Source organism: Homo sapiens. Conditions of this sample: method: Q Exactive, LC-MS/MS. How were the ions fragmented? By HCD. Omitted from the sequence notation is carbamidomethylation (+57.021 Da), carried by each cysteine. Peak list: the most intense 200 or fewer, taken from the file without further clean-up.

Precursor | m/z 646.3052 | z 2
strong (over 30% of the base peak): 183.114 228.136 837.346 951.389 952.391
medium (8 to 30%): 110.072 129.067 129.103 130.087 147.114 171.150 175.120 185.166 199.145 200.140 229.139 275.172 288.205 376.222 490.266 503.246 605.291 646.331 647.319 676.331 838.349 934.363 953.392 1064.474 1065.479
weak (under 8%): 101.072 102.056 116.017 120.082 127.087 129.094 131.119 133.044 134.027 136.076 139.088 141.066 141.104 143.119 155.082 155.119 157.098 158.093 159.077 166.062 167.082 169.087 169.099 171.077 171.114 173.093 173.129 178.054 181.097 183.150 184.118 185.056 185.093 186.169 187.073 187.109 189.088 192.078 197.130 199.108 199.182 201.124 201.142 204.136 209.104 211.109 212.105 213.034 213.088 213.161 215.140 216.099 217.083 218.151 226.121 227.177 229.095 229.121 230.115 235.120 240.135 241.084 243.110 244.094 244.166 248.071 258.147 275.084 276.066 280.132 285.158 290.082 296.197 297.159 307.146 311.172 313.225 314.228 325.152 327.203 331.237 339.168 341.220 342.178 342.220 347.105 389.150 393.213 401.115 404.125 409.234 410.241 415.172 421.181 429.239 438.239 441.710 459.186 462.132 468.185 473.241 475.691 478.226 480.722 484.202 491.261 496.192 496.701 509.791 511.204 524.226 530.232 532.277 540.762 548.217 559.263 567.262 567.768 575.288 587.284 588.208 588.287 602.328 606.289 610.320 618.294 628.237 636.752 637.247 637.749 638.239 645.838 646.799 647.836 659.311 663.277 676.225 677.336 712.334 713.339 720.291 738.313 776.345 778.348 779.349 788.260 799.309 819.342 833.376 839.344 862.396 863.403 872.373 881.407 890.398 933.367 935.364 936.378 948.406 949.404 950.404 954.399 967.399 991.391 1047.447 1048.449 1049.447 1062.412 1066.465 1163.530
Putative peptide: GAVIN(deam)CADNTGAK (0.98)
Modified residues: deamidation on N5; Monoisotopic mass: 1290.5874 Da; Precursor error: +6.5 ppm; Cleavages seen: 10 of 12; Protein: Large ribosomal subunit protein uL14 (RPL23, P62829); Protein positions: 23-35; Neutral mass: 1290.596 Da
Peak assignments:
| m/z | ion |
|---|---|
| 228.136 | b3 |
| 951.389 | y9 |
| 952.391 | y9 13C |
| 129.103 | y1-H2O |
| 676.331 | y7 |
| 1064.474 | y10 |
| 185.166 | internal-VI-CO |
| 147.114 | y1 |
| 1065.479 | y10 13C |
| 490.266 | y5 |
| 605.291 | y6 |
| 229.139 | b3 13C |
| 376.222 | y4 |
| 275.172 | y3 |
| 934.363 | y9-NH3 |
| 130.087 | y1-NH3 |
| 953.392 | y9 13C2 |
| 200.140 | a3 |
| 129.067 | b2 |
| 677.336 | y7 13C |
| 313.225 | a4 |
| 213.161 | internal-VI |
| 101.072 | a2 |
| 935.364 | y9-NH3 13C |
| 133.044 | immonium C(cam) |
| 201.124 | y2-NH3 |
| 341.220 | b4 |
| 212.105 | internal-TGA-H2O |
| 1047.447 | y10-NH3 |
| 276.066 | internal-N(deam)C |
| 606.289 | y6 13C |
| 218.151 | y2 |
| 186.169 | internal-VI-CO 13C |
| 248.071 | internal-N(deam)C-CO |
| 258.147 | y3-NH3 |
| 216.099 | internal-NT |
| 171.114 | internal-AV |
| 159.077 | internal-TG |
| 524.226 | y10-NH3++ |
| 230.115 | internal-TGA |
| 1048.449 | y10-NH3 13C |
| 229.121 | internal-IN(deam) |
| 143.119 | internal-AV-CO |
| 473.241 | y5-NH3 |
| 438.239 | b5-H2O |
| 187.073 | internal-AD |
| 389.150 | internal-IN(deam)C |
| 347.105 | internal-N(deam)CA |
| 587.284 | y6-H2O |
| 462.132 | internal-N(deam)CAD |
| 342.220 | b4 13C |
| 201.142 | a3 13C |
| 141.066 | internal-TG-H2O |
| 314.228 | a4 13C |
| 954.399 | y9 13C3 |
| 819.342 | y8-NH3 |
| 588.287 | y6-H2O 13C |
| 1049.447 | y10-NH3 13C2 |